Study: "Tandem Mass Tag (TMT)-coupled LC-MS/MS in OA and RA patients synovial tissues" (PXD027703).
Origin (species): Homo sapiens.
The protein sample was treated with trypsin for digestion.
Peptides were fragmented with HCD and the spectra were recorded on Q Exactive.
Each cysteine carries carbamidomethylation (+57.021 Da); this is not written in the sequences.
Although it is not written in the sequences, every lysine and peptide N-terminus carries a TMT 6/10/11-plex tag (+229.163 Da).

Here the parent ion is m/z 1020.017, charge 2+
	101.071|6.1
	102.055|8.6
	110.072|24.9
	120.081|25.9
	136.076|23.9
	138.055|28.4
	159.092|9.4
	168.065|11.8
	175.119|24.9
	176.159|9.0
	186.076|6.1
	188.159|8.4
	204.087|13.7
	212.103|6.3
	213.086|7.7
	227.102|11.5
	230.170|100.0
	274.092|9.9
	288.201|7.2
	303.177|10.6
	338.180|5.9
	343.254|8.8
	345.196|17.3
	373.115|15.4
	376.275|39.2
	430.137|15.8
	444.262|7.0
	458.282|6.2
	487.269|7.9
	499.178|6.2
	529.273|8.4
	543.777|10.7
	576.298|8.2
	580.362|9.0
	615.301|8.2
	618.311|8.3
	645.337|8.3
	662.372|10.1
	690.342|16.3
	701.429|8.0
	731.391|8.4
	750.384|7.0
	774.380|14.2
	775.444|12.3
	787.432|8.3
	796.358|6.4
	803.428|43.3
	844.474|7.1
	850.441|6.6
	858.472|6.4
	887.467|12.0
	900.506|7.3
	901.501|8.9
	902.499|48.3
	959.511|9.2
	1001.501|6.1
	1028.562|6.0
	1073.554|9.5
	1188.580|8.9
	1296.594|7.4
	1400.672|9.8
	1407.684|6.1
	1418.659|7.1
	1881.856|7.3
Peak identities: b3 +SMQ (576.298), b5 +GG (690.342), b6 +L (803.428), b7 +V (902.499), b8 +G (959.511), b9 +N (1073.554), b10 +D (1188.580), b12 +ET (1418.659), b4-H2O (615.301), b12-H2O (1400.672), imm Q (101.071), imm E (102.055), imm F (120.081), cleaved tag (230.170)
Candidate peptides:
#1 SMQGGLVGNDETVALTAF (85%)
#2 something else (15%)
Molecular formula: C85[13C]4H144N21[15N]O30S; Monoisotopic mass: 2038.0244 Da; Cleavage: one end was not made by the enzyme; Order taken from the database: S1-Q3, E11-T12, V13-F18